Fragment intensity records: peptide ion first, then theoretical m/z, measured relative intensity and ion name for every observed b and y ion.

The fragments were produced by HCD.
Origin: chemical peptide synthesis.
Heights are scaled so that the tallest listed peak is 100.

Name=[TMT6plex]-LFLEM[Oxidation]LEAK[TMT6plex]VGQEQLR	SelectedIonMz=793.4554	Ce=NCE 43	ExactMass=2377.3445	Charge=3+
|mass|relative abundance %|assignment|
|:-:|:-:|:-:|
|175.119|72|y_1|
|288.203|11|y_2|
|343.254|100|b_1|
|416.262|34|y_3|
|490.323|82|b_2|
|545.304|10|y_4|
|593.859|10|y_8^2|
|603.407|46|b_3|
|629.377|39|y_9^2|
|673.363|6|y_5|
|693.899|11|y_10^2|
|730.384|40|y_6|
|732.449|62|b_4|
|750.441|13|y_11^2|
|775.457|3|b_9^2|
|829.453|24|y_7|
|879.485|7|b_5|
|1102.624|4|b_15^2|
|1186.711|4|y_8|
|1257.748|11|y_9|
|1386.790|6|y_10|
|1499.874|3|y_11|
//

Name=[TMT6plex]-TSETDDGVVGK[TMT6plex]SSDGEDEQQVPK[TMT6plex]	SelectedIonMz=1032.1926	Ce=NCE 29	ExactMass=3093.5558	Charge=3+
|mass|relative abundance %|assignment|
|:-:|:-:|:-:|
|331.218|7|b_1|
|376.276|7|y_1|
|418.250|3|b_2|
|473.328|100|y_2|
|547.292|7|b_3|
|572.397|10|y_3|
|648.340|3|b_4|
|700.456|5|y_4|
|763.367|16|b_5|
|774.419|10|b_11^2|
|817.935|6|b_12^2|
|828.514|4|y_5|
|861.452|3|b_13^2|
|878.394|37|b_6|
|918.965|53|b_14^2|
|935.416|5|b_7|
|947.476|3|b_15^2|
|953.002|2|y_13^2|
|957.557|14|y_6|
|981.513|9|y_14^2|
|1011.997|6|b_16^2|
|1031.047|6|y_15^2|
|1034.484|9|b_8|
|1069.510|21|b_17^2|
|1072.584|4|y_7|
|1109.092|22|y_17^2|
|1133.552|10|b_9|
|1134.032|6|b_18^2|
|1166.605|9|y_18^2|
|1190.574|2|b_10|
|1198.061|8|b_19^2|
|1224.119|2|y_19^2|
|1258.648|23|y_9|
|1262.090|21|b_20^2|
|1274.643|3|y_20^2|
|1311.625|23|b_21^2|
|1382.680|2|y_22^2|
|1460.707|8|y_11|
|1547.739|4|y_12|
//

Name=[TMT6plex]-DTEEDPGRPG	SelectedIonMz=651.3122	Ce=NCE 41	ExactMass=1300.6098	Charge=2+
|mass|relative abundance %|assignment|
|:-:|:-:|:-:|
|173.092|12|y_2|
|329.193|2|y_3|
|345.197|12|b_1|
|446.245|4|b_2|
|483.267|100|y_5|
|565.270|1|b_8^2|
|575.287|12|b_3|
|704.330|13|b_4|
|819.357|66|b_5|
|957.427|4|y_9|
|973.431|2|b_7|
//

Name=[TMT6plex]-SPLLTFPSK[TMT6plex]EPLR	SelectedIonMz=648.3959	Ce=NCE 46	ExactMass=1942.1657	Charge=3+
|mass|relative abundance %|assignment|
|:-:|:-:|:-:|
|175.119|83|y_1|
|288.203|5|y_2|
|317.202|85|b_1|
|385.256|77|y_3|
|414.255|5|b_2|
|436.282|2|y_5^2|
|527.339|100|b_3|
|528.324|30|y_7^2|
|601.858|6|y_8^2|
|640.423|57|b_4|
|652.382|6|y_9^2|
|708.924|4|y_10^2|
|715.445|4|b_9^2|
|741.471|28|b_5|
|765.466|2|y_11^2|
|813.993|3|y_12^2|
|871.556|6|y_5|
|888.539|8|b_6|
|958.588|8|y_6|
|1055.641|45|y_7|
|1202.709|14|y_8|
|1303.757|17|y_9|
|1416.841|7|y_10|
//

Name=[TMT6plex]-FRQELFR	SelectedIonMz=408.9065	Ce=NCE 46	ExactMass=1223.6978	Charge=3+
|mass|relative abundance %|assignment|
|:-:|:-:|:-:|
|175.119|100|y_1|
|267.173|25|b_2^2|
|322.187|41|y_2|
|331.203|11|b_3^2|
|377.239|33|b_1|
|395.724|17|b_4^2|
|424.741|2|y_6^2|
|435.271|27|y_3|
|533.340|17|b_2|
|564.314|13|y_4|
|692.373|11|y_5|
|790.441|1|b_4|
//

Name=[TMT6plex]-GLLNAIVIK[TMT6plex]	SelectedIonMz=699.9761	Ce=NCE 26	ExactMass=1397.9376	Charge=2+
|mass|relative abundance %|assignment|
|:-:|:-:|:-:|
|376.276|100|y_1|
|400.276|38|b_2|
|489.360|56|y_2|
|513.360|46|b_3|
|588.428|49|y_3|
|627.403|18|b_4|
|698.440|55|b_5|
|701.512|49|y_4|
|772.549|19|y_5|
|811.524|38|b_6|
|886.592|42|y_6|
|910.592|68|b_7|
|999.676|38|y_7|
|1023.676|59|b_8|
//

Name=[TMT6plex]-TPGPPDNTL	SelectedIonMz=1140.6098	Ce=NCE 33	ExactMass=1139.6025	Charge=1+
|mass|relative abundance %|assignment|
|:-:|:-:|:-:|
|331.218|38|b_1|
|485.292|22|b_3|
|559.272|8|y_5|
|582.345|3|b_4|
|656.325|90|y_6|
|713.346|11|y_7|
|794.425|23|b_6|
|810.399|100|y_8|
|908.468|7|b_7|
|1009.515|4|b_8|
//

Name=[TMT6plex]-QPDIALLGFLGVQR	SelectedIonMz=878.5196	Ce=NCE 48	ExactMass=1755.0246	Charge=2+
|mass|relative abundance %|assignment|
|:-:|:-:|:-:|
|175.119|62|y_1|
|303.178|12|y_2|
|358.229|100|b_1|
|402.246|4|y_3|
|455.282|2|b_2|
|459.267|13|y_4|
|570.308|56|b_3|
|572.352|7|y_5|
|683.393|17|b_4|
|719.420|3|y_6|
|754.430|30|b_5|
|776.441|8|y_7|
|867.514|13|b_6|
|889.525|6|y_8|
|980.598|3|b_7|
|1002.609|3|y_9|
|1037.619|5|b_8|
|1073.647|4|y_10|
|1186.731|12|y_11|
|1301.758|2|y_12|
|1398.810|4|y_13|
//

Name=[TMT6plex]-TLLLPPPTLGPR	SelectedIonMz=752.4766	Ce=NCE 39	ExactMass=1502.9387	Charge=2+
|mass|relative abundance %|assignment|
|:-:|:-:|:-:|
|175.119|3|y_1|
|272.172|4|y_2|
|329.193|4|y_3|
|331.218|38|b_1|
|369.219|2|y_7^2|
|417.745|2|y_8^2|
|442.277|4|y_4|
|444.302|61|b_2|
|557.386|90|b_3|
|640.378|5|y_6|
|670.470|62|b_4|
|737.430|12|y_7|
|767.523|2|b_5|
|834.483|100|y_8|
|947.567|22|y_9|
|1060.651|14|y_10|
|1173.735|12|y_11|
|1329.834|2|b_11|
//

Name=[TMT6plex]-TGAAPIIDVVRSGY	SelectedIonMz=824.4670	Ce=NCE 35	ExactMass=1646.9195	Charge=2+
|mass|relative abundance %|assignment|
|:-:|:-:|:-:|
|182.081|8|y_1|
|239.103|3|y_2|
|326.135|4|y_3|
|331.218|34|b_1|
|388.239|26|b_2|
|459.276|77|b_3|
|482.236|9|y_4|
|530.314|100|b_4|
|581.304|7|y_5|
|627.366|5|b_5|
|661.903|16|b_11^2|
|680.373|90|y_6|
|705.419|3|b_12^2|
|733.930|4|b_13^2|
|740.450|29|b_6|
|795.400|8|y_7|
|853.534|8|b_7|
|908.484|5|y_8|
|968.561|37|b_8|
|1021.568|2|y_9|
|1067.630|5|b_9|
|1118.620|25|y_10|
|1166.698|2|b_10|
|1189.658|6|y_11|
|1260.695|2|y_12|
|1317.716|5|y_13|
//

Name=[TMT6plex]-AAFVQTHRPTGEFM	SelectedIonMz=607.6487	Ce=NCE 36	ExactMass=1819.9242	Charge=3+
|mass|relative abundance %|assignment|
|:-:|:-:|:-:|
|150.058|39|y_1|
|297.127|20|y_2|
|301.207|10|b_1|
|372.244|21|b_2|
|519.313|56|b_3|
|570.827|12|b_8^2|
|618.381|30|b_4|
|698.388|14|b_11^2|
|746.440|12|b_5|
|762.910|100|b_12^2|
|836.444|13|b_13^2|
|847.488|5|b_6|
|974.451|8|y_8|
|1075.499|8|y_9|
//

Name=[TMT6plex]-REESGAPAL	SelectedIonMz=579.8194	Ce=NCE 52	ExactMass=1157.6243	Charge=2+
|mass|relative abundance %|assignment|
|:-:|:-:|:-:|
|132.102|34|y_1|
|203.139|35|y_2|
|300.192|28|y_3|
|366.198|35|b_4^2|
|386.271|47|b_1|
|394.709|76|b_5^2|
|430.227|12|b_6^2|
|515.314|12|b_2|
|644.357|19|b_3|
|731.389|22|b_4|
|788.410|100|b_5|
|859.447|29|b_6|
//

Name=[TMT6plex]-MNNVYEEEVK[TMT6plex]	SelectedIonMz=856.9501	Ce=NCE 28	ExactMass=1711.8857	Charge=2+
|mass|relative abundance %|assignment|
|:-:|:-:|:-:|
|361.211|49|b_1|
|376.276|100|y_1|
|475.254|25|b_2|
|475.344|50|y_2|
|589.297|46|b_3|
|604.387|33|y_3|
|688.365|54|b_4|
|733.429|29|y_4|
|851.428|33|b_5|
|862.472|28|y_5|
|980.471|23|b_6|
|1025.535|37|y_6|
|1109.513|15|b_7|
|1124.604|10|y_7|
|1238.556|22|b_8|
|1337.625|12|b_9|
|1352.690|13|y_9|
//